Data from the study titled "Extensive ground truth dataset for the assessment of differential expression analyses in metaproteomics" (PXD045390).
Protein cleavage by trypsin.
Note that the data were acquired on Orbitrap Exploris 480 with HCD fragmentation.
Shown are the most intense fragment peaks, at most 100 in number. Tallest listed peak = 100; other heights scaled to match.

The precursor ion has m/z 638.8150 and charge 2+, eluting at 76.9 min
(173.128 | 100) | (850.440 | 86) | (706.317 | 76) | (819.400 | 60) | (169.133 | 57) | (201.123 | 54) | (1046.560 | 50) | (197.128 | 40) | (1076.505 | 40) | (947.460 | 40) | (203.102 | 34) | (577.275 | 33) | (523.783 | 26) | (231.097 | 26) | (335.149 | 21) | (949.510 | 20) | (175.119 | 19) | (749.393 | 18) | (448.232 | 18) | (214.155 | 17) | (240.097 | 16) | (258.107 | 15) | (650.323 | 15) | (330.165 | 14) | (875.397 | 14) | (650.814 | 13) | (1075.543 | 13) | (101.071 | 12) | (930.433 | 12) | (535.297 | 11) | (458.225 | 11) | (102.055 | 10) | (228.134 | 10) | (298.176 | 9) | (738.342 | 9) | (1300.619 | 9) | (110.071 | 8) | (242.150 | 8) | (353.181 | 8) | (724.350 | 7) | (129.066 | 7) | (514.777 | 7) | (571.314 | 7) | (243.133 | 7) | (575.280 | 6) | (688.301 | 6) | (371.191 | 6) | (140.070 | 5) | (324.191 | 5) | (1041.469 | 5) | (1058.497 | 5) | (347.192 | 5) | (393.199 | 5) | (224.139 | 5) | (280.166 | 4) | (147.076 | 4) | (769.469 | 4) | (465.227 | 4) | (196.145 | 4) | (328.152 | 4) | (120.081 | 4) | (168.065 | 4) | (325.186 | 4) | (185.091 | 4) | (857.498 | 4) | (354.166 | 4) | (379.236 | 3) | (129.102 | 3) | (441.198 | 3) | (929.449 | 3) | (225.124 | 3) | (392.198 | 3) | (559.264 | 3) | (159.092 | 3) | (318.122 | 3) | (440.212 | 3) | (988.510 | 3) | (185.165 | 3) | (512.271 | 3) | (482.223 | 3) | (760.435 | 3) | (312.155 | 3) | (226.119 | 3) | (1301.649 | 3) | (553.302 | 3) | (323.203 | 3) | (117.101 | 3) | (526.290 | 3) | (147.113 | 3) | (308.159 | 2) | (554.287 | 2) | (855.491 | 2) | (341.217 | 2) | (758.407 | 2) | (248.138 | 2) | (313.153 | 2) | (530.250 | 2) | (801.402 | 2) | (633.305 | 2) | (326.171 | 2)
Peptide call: SLEQLEEIC[+57.0215]R
Reliability: very high
Other candidates: -
PTMs: carbamidomethylation on C9
Molecular formula: C52H89N15O20S
Mass error: +2.0 ppm
Cleavages seen: 8 of 9
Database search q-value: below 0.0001
Neutral mass: 1275.615 Da
Residues the ladder does not order: S1-L2
Ion assignments: 101.071 immonium Q | 102.055 immonium E | 173.128 a2+ | 175.119 y1+ | 201.123 b2+ | 225.124 internal-LE-H2O | 240.097 internal-EQ-H2O | 243.133 internal-LE | 258.107 internal-EQ | 312.155 b3-H2O+ | 318.122 y2-NH3+ | 330.165 b3+ | 335.149 y2+ | 353.181 internal-LEQ-H2O | 371.191 internal-LEQ | 440.212 b4-H2O+ | 441.198 b4-NH3+ | 448.232 y3+ | 458.225 b4+ | 465.227 y7-H2O++ | 553.302 b5-H2O+ | 554.287 b5-NH3+ | 559.264 y4-H2O+ | 577.275 y4+ | 688.301 y5-H2O+ | 706.317 y5+ | 819.400 y6+ | 929.449 y7-H2O+ | 930.433 y7-NH3+ | 947.460 y7+ | 1058.497 y8-H2O+ | 1076.505 y8+
Probable co-eluting peptide: QIVQFPQSIHYSSPER, charge 3, m/z 639.33; its peaks: 242.150 b2+ | 341.217 b3+ | 575.280 y5+ | 738.342 y6+ | 875.397 y7+ | 1300.619 y11+